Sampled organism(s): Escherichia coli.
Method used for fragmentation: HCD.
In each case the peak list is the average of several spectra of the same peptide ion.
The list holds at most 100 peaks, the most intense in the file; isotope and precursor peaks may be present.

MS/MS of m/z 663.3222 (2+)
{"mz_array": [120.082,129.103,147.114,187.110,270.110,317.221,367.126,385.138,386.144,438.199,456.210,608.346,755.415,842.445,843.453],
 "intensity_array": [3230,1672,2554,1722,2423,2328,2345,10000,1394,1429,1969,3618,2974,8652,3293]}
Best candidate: Q(-17.03)GTDVSFGSFGLK
Probability correct: 0.99
PTMs: cyclisation to pyroglutamate on Q1
Formula: C60H88N14O20
Calculated mass: 1324.6299 Da
Backbone bonds with an ion: 7 of 12
Protein match: Large ribosomal subunit protein uL16 (rplP, P0ADY7)
Location: 22-34
Protein's organism: Escherichia coli
Order not fixed by the main ion series: Q1-T3, G8-F10, G11-L12
What each peak is:
147.114	y1
317.221	y3
608.346	y6
755.415	y7
842.445	y8
270.110	b3
385.138	b4
129.103	y1-H2O
367.126	b4-H2O
187.110	int VS
120.082	imm. F
386.144	b4 iso1
843.453	y8 iso1